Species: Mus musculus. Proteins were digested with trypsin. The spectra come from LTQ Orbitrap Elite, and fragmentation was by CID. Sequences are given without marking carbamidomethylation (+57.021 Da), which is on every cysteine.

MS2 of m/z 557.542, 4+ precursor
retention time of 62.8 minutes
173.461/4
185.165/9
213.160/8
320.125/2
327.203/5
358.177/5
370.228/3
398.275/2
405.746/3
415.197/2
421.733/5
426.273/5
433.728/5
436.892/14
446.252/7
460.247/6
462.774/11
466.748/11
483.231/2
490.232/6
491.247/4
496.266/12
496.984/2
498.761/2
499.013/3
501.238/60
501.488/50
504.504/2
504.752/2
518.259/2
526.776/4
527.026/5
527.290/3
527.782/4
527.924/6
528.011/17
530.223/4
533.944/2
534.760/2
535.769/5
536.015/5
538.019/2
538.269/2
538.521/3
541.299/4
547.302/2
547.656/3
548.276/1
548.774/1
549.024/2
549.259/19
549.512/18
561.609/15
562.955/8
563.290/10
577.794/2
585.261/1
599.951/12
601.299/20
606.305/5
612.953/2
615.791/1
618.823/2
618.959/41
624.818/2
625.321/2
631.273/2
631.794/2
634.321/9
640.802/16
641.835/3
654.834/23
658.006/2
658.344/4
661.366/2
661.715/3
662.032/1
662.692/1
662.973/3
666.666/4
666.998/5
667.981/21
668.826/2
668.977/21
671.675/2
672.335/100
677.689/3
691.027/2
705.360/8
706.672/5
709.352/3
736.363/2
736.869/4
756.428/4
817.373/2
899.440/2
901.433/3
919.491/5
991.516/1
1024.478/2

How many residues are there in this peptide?
Length: 20 residues.

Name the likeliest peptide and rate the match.
IVNVDSKYPGYPPEHAIAEK [99%]

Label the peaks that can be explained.
a2 (185.165); b2 (213.160); b3 (327.203); int(YPP) (358.177); a4 (398.275); int(PGYP) (415.197); b4 (426.273); y12+++ (436.892); b8++ (460.247); y13+++ (491.247); y9++ (496.266); y18++++ (504.504); y18++++ iso1 (504.752); y14+++ (533.944); b5 (541.299); y15+++ (562.955); y15+++ iso1 (563.290); y10++ (577.794); y16+++ (601.299); y11++ (606.305); b11++ (618.823); y17+++ (634.321); y12++ (654.834); b12-H2O++ (658.344); y18+++ (672.335); y19+++ (705.360); y13++ (736.363); b7 (756.428); b8 (919.491); y9 (991.516)